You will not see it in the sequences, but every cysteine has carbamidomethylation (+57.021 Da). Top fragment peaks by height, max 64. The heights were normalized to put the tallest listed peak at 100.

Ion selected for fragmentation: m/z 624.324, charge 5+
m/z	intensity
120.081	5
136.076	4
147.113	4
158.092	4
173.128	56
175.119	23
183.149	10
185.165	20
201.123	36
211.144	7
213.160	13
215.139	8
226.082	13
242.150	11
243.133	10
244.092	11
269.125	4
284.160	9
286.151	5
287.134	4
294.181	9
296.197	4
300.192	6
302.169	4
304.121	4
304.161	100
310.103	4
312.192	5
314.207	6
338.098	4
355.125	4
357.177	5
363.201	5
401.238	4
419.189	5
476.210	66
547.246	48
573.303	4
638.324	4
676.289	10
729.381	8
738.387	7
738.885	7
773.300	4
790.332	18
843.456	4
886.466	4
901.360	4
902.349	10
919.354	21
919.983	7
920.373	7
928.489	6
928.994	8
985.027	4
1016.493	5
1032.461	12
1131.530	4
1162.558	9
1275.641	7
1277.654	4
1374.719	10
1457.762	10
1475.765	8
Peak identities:
| m/z | ion |
|---|---|
| 175.12 | y1 |
| 304.16 | y2 |
| 419.19 | y3 |
| 476.21 | y4 |
| 547.25 | y5 |
| 676.29 | y6 |
| 790.33 | y7 |
| 1032.46 | y9 |
| 1131.53 | y10 |
| 201.12 | b2 |
| 314.21 | b3 |
| 573.30 | b5 |
| 1162.56 | b10 |
| 1275.64 | b11 |
| 638.32 | b11(2+) |
| 1374.72 | b12 |
| 1475.77 | b13 |
| 738.39 | b13(2+) |
| 843.46 | b15(2+) |
| 158.09 | y1-17 |
| 286.15 | y2-18 |
| 287.13 | y2-17 |
| 773.30 | y7-17 |
| 901.36 | y8-18 |
| 902.35 | y8-17 |
| 296.20 | b3-18 |
| 1457.76 | b13-18 |
| 729.38 | b13-18(2+) |
| 928.49 | b17-18(2+) |
| 985.03 | b18-18(2+) |
| 1277.65 | b23-17(2+) |
| 173.13 | a2 |
| 183.15 | internal PL-28 |
| 185.17 | internal IV-28 |
| 211.14 | internal PL |
| 213.16 | internal IV |
| 215.14 | internal LT |
| 226.08 | internal EN-18 |
| 242.15 | internal LQ |
| 243.13 | internal IE |
| 244.09 | internal EN |
| 284.16 | internal LTS-18 |
| 294.18 | internal TPL-18 |
| 300.19 | internal SLV |
| 302.17 | internal LTS |
| 312.19 | internal TPL |
| 357.18 | internal IEN |
| 401.24 | internal TSLV |
| 738.89 | b13(2+) isotope |
| 928.99 | b17-18(2+) isotope |
Candidates, best first:
1) SILQMSLDHHIVTPLTSLVIENEAGDER [99%]
PTMs: none
Calculated mass: 3116.5812 Da
Explained intensity: 89%
Cleavages seen: 17 of 27
Source protein: Inter-alpha-trypsin inhibitor heavy chain H2 (ITIH2, P19823)
Residues: 611-638
Order taken from the database: S1-I2, Q4-M5, S6-H10, P14-L15, T16-L18, I20-E21

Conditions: The sample was sourced from Homo sapiens. The sample: material: serum; clinical group: HLA-conferred type 1 diabetes risk; time: time of delivery. The sample was digested using trypsin. For these measurements the instrument was Q Exactive HF and fragmentation was done by HCD.